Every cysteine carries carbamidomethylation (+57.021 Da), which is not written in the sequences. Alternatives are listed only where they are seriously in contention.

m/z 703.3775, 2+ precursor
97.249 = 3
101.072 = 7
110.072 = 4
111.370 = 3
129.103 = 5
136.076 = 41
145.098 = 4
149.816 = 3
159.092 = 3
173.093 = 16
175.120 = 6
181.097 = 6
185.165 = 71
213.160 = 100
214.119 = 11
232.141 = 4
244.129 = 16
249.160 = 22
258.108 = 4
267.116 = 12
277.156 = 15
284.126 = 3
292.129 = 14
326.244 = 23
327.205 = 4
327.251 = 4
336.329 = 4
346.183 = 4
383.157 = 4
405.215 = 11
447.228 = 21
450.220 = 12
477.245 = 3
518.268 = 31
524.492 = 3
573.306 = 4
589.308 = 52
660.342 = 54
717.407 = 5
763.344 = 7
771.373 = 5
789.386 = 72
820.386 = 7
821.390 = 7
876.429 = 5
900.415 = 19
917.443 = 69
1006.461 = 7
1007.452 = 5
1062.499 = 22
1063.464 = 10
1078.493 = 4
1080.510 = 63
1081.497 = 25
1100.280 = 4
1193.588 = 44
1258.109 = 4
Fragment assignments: y1 (175.12), y2 (232.14), y3 (346.18), y4 (447.23), y5 (518.27), y6 (589.31), y7 (660.34), y8 (789.39), y9 (917.44), y10 (1080.51), y11 (1193.59), b2 (213.16), b3 (326.24), y8-H2O (771.37), y9-NH3 (900.42), y9-H2O^2 (450.22), y10-H2O (1062.50), a2 (185.17), internal AT-CO (145.10), internal AT (173.09), internal AAA (214.12), internal AAT (244.13), internal LY-CO (249.16), internal QE (258.11), internal LY (277.16), internal YQ (292.13), internal LYQ (405.22), Imm-Q (101.07), Imm-Y (136.08)
Rank 1: LVLYQEAAATNGR [confident]
Molecular formula: C61H100N18O20 | Precursor mass error: +3.1 ppm | Matched intensity: 84% | Backbone bonds with an ion: 11 of 12 | Species: Mus musculus | Observed mass: 1404.740 Da

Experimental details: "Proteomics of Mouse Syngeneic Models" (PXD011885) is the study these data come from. The sample was sourced from Mus musculus. The protease here was trypsin. Mass spectrometer: Q Exactive. Fragmentation method: HCD.